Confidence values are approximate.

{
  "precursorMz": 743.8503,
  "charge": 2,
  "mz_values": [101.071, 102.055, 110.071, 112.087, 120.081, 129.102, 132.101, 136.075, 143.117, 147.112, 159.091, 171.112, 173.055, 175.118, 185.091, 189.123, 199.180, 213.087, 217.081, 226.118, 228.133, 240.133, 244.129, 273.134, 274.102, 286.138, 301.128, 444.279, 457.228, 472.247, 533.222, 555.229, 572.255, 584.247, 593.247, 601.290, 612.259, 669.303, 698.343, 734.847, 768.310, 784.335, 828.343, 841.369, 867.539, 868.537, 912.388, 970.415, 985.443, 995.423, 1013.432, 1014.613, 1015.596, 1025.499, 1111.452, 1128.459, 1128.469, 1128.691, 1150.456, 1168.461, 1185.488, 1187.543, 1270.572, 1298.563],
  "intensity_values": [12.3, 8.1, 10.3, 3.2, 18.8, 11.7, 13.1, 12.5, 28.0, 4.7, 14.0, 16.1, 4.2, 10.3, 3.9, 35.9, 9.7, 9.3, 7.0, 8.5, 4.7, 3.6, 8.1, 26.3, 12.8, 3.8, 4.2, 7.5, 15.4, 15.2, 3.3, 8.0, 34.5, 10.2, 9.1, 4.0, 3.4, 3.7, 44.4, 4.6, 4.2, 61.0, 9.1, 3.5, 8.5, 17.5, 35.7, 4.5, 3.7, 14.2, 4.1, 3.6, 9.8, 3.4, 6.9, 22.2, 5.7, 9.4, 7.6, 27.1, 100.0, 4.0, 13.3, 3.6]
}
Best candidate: NWRDPDQTDGLGL, probability 99%
Theoretical neutral mass: 1485.6848 Da; Precursor error: +0.8 ppm; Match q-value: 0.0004; Species: Homo sapiens; Residues whose order the peaks leave open: N1-W2
Ions assigned:
ion	m/z
y1	132.101
y2	189.123
b2	301.128
b3	457.228
b4	572.255
b5	669.303
b6	784.335
b7	912.388
b8	1013.432
b9	1128.469
b10	1185.488
b10^2+	593.247
b11	1298.563
y2-H2O	171.112
b4-NH3	555.229
b8-H2O	995.423
b10-NH3	1168.461
b10-H2O^2+	584.247
a2	273.134
a8	985.443
a11	1270.572
prec-H2O^2+	734.847
int DG	173.055
int DP-CO	185.091
int DP	213.087
int TD	217.081
int GLG	228.133
int TDG	274.102
int DGL	286.138
imm(Q)	101.071
imm(R-NH3)	112.087
imm(W)	159.091

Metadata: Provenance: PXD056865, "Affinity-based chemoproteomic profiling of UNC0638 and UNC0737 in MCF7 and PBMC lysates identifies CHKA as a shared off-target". Sample from Homo sapiens. Recorded for this sample: strain: peripheral blood mononuclear cells; material: whole cell lysate; extract: affinity pull-down on immobilised UNC0965 (biotinylated UNC0638). The enzyme used for digestion was trypsin. Acquisition was done on Q Exactive. Fragments with a clear isotope pattern were recalculated as singly charged ions.